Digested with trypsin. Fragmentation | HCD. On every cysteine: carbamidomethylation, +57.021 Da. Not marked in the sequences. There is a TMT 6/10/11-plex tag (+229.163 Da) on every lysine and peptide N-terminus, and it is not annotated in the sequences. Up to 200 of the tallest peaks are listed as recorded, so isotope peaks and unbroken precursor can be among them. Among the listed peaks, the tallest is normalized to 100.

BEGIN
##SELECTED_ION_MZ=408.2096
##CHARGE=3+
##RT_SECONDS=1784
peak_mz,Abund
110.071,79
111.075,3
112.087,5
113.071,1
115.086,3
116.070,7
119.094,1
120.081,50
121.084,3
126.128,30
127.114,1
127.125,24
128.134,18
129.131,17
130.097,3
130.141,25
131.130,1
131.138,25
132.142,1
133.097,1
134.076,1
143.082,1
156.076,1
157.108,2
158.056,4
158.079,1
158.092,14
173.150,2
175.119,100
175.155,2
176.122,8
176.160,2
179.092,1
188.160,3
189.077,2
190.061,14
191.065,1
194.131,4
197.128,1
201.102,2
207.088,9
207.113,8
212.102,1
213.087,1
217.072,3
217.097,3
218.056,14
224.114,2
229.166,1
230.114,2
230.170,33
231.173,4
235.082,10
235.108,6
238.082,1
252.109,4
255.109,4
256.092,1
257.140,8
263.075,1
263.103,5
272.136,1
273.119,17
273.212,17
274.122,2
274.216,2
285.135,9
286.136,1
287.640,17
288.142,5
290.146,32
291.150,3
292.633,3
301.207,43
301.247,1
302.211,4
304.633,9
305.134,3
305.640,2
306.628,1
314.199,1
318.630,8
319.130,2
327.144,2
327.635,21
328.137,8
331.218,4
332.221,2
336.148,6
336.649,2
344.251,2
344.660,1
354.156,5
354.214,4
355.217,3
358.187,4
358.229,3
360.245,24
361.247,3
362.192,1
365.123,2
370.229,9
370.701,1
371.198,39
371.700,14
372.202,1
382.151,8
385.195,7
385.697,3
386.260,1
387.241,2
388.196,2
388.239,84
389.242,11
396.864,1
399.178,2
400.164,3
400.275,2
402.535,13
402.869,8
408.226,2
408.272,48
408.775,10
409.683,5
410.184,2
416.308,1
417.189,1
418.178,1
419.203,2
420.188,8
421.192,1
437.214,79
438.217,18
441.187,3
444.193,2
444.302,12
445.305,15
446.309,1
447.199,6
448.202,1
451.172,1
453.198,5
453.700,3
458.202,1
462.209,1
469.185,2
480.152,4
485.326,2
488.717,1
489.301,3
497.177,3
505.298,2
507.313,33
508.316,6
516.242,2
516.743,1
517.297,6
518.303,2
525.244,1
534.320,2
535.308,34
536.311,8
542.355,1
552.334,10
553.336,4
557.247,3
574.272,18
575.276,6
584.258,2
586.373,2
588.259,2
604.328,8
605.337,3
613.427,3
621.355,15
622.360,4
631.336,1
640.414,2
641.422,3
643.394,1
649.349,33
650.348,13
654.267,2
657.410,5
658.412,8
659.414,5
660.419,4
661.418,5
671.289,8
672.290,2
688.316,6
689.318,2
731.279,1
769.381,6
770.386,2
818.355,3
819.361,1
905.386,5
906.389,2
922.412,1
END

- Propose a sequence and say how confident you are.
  {"ASFNHFDR": "99%"}

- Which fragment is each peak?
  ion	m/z
H immonium	110.071
H immonium 13C	111.075
R-NH3 immonium	112.087
F immonium	120.081
F immonium 13C	121.084
tag reporter	126.128
tag reporter	127.125
tag reporter	128.134
tag reporter	129.131
tag reporter	130.141
tag reporter	131.138
tag reporter 13C	132.142
y1-H2O	157.108
y1-NH3	158.092
y1	175.119
y1 13C	176.122
internal SF-CO	207.113
internal SF-H2O	217.097
internal NH-CO	224.114
whole tag	230.170
whole tag 13C	231.173
internal SF	235.108
internal NH	252.109
internal HF-CO	257.140
internal FD	263.103
y2-H2O	272.136
y2-NH3	273.119
a1	273.212
y2-NH3 13C	274.122
a1 13C	274.216
internal HF	285.135
internal HF 13C	286.136
y4 2+	287.640
y4 2+ 13C	288.142
y2	290.146
y2 13C	291.150
b1	301.207
b1 13C	302.211
y5-NH3 2+	336.148
y5-NH3 2+ 13C	336.649
y5 2+	344.660
a2	360.245
a2 13C	361.247
b2-H2O	370.229
b5-NH3 2+	385.195
b5-NH3 2+ 13C	385.697
b2	388.239
b2 13C	389.242
internal FNH	399.178
internal HFD	400.164
p-NH3 3+	402.535
p-NH3 3+ 13C	402.869
y3-H2O	419.203
y3-NH3	420.188
y3-NH3 13C	421.192
y3	437.214
y3 13C	438.217
y7-NH3 2+	453.198
y7-NH3 2+ 13C	453.700
a3	507.313
a3 13C	508.316
b7-NH3 2+	516.242
b7-NH3 2+ 13C	516.743
b3-H2O	517.297
b3-H2O 13C	518.303
b3	535.308
b3 13C	536.311
y4-NH3	557.247
y4	574.272
y4 13C	575.276
a4	621.355
a4 13C	622.360
b4-H2O	631.336
b4	649.349
b4 13C	650.348
y5-NH3	671.289
y5-NH3 13C	672.290
y5	688.316
y5 13C	689.318
b5-NH3	769.381
b5-NH3 13C	770.386
y6-NH3	818.355
y6-NH3 13C	819.361
y7-NH3	905.386
y7-NH3 13C	906.389
y7	922.412

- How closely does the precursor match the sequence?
  Referenced to the computed m/z of 408.2104, the error is -2.0 ppm.

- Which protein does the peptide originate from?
  Alpha-actinin-1 (ACTN1, P12814, Homo sapiens), residues 753 to 760; number of other genes with the same peptide: 5.

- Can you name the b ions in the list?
  b1, b2, b3 and b4.

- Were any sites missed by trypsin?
  None present.